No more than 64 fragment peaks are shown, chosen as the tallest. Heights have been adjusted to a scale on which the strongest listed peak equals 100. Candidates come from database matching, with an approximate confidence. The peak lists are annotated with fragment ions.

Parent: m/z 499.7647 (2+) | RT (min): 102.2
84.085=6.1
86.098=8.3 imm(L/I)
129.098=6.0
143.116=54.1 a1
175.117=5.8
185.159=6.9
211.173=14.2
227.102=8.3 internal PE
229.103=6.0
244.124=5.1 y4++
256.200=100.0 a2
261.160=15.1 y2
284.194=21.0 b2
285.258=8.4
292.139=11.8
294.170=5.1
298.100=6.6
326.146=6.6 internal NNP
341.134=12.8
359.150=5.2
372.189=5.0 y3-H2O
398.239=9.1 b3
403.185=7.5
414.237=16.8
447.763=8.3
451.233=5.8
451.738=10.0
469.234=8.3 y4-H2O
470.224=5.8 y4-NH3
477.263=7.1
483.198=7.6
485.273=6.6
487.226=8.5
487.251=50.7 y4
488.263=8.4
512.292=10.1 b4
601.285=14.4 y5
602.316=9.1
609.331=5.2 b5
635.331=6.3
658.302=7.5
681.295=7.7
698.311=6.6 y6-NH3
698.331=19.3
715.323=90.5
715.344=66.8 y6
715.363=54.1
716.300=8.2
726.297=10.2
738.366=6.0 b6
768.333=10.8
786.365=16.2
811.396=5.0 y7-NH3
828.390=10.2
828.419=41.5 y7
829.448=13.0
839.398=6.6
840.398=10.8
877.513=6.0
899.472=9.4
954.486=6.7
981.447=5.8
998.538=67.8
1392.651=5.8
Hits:
#1 [+57.0215]-LLNNPENK: 85%
Mass error: -4.4 ppm
Share of listed intensity explained: 45%
Backbone bonds with an ion: 6 of 7
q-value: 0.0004
Measured neutral mass: 997.515 Da
Residues the ladder does not order: N7-K8

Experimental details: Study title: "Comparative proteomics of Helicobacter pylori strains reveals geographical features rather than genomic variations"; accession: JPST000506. Conditions of this sample: organism: Helicobacter pylori. The proteins underwent trypsin digestion.